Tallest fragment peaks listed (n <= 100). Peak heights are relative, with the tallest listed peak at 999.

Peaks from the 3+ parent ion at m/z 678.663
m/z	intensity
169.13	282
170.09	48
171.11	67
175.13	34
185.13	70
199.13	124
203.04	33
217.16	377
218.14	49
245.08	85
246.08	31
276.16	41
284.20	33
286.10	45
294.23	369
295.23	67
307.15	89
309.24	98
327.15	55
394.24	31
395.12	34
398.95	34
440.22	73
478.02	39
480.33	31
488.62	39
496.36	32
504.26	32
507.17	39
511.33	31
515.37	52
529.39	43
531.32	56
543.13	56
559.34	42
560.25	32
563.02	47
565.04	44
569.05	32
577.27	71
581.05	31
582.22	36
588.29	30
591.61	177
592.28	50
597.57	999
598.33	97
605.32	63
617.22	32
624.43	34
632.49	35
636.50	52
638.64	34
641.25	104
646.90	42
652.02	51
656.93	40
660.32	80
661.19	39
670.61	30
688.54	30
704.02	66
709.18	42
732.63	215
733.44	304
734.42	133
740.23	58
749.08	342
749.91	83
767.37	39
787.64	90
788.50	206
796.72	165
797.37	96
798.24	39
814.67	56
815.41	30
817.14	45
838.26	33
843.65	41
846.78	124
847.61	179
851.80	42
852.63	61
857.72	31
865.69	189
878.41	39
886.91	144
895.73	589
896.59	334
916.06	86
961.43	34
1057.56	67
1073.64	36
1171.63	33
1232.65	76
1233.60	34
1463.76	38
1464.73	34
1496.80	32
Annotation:
- 294.23: y2
- 480.33: y4
- 733.44: y7
- 1232.65: y11
- 660.32: y12^2+
- 704.02: y13^2+
- 1463.76: y14
- 732.63: y14^2+
- 796.72: y15^2+
- 846.78: y16^2+
- 895.73: y17^2+
- 597.57: y17^3+
- 641.25: y18^3+
- 245.08: b2
- 276.16: y2-H2O
- 787.64: y15-H2O^2+
- 217.16: a2
- 886.91: y17-NH3^2+ or y17-H2O^2+
- 734.42: y7 M+1
- 1233.60: y11 M+1
- 1464.73: y14 M+1
Assignment: IMPTQGSSFTNHPGVADFK, 99%
Modifications: none
Elemental formula: C90H136N24O28S
Explained intensity: 44%
Bond coverage: 11 of 18
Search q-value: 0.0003
Neutral mass: 2032.967 Da
Stretches of unproven order: F9-H12, P13-V15, A16-D17, F18-K19

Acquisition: The sample: organism: Ruminiclostridium cellulolyticum + Desulfovibrio vulgaris + Methanospirillum hungatei + Methanosaeta concilii; strain: H10 + Hildenborough + JF-1 + GP6; material: cells (quad-culture cell pellet); medium: modified VM medium with 10 g/L cellulose. The proteins had been digested by trypsin. Spectra were acquired by HCD fragmentation; the instrument was LTQ Orbitrap Elite. Low-resolution MS/MS; allow 0.5 m/z on fragment masses.